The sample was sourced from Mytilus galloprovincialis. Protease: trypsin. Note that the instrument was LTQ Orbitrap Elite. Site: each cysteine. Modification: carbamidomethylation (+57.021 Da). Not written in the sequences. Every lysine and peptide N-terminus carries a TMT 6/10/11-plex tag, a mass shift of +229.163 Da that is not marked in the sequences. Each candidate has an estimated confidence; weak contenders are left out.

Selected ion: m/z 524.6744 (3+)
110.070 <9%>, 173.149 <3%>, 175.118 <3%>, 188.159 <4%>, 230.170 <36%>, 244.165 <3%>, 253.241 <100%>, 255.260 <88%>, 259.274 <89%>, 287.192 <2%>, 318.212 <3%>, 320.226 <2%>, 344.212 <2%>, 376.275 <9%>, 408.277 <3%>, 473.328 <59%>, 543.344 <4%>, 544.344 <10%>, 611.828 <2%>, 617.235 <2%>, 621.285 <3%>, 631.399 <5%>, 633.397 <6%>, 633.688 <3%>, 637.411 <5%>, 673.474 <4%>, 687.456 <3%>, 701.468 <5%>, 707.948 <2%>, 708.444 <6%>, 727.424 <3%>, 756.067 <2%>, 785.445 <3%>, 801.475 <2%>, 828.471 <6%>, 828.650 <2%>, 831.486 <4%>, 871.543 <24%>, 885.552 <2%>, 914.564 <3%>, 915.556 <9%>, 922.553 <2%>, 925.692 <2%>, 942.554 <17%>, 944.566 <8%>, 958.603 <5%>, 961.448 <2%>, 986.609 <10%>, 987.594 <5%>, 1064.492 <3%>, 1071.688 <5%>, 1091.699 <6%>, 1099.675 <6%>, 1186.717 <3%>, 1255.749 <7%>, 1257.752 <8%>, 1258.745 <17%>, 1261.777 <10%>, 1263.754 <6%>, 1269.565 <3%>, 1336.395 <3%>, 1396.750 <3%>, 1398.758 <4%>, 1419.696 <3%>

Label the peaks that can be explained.
- 376.275: y1
- 473.328: y2
- 687.456: y4
- 871.543: y6
- 287.192: b1
- 344.212: b2
- 701.468: b3
- 885.552: b5
- 986.609: b6
- 1099.675: b7
- 673.474: a3
- 958.603: a6
- 1071.688: a7
- 230.170: whole tag

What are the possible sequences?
{"GGKPSTIPK": "99%"}

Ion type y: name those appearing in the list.
y1, y2, y4 and y6.

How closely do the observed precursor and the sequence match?
Expected m/z 524.6744; deviation -0.1 ppm.

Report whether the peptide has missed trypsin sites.
The peptide contains none.